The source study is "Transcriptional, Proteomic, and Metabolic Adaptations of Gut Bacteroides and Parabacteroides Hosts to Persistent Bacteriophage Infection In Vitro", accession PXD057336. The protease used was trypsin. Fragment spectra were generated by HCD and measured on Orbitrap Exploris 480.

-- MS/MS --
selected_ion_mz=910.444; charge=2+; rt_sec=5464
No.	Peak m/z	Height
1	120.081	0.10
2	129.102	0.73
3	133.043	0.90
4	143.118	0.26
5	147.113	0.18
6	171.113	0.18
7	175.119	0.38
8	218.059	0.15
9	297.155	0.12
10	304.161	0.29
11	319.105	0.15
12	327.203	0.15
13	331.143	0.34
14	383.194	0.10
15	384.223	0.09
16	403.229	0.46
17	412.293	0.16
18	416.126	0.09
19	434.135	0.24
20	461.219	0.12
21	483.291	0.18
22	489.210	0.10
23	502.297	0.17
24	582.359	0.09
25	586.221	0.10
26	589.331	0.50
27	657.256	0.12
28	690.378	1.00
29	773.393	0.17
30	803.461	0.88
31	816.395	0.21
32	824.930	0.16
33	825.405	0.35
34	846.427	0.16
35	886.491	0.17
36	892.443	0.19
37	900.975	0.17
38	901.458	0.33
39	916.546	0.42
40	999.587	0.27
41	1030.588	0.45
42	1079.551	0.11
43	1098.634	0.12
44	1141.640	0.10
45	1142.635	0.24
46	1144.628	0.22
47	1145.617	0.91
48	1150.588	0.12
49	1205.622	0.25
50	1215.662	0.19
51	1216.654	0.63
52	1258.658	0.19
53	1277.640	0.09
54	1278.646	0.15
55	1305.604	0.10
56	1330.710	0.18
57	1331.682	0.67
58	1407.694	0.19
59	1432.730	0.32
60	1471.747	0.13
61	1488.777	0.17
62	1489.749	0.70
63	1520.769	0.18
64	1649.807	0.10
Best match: GIC[Carbamidomethyl]GTDAN[Deamidated]NLLTSVVER
Conf.: 50%
Lower-ranked matches: GLC[Carbamidomethyl]GTDAN[Deamidated]NLLTSVVER [50%]
I/L variants: identical fragment masses.
Neutral mass: 1818.873 Da
Annotation under the best match: y6 = 690.378, y10 = 1145.617, imm. C(cam) = 133.043, y7 = 803.461, y14 = 1489.749, y12 = 1331.682, y11 = 1216.654, y5 = 589.331, y3 = 403.229, y9 = 1030.588, y8 = 916.546, y1 = 175.119, b3 = 331.143, y13 = 1432.730, y2 = 304.161, a2 = 143.118, C[Carbamidomethyl]GTD internal = 434.135, y15-H2O 2+ = 816.395, b2 = 171.113, y4 = 502.297, C[Carbamidomethyl]G internal = 218.059, C[Carbamidomethyl]GT internal = 319.105, y14-H2O = 1471.747, a5 = 461.219, b5 = 489.210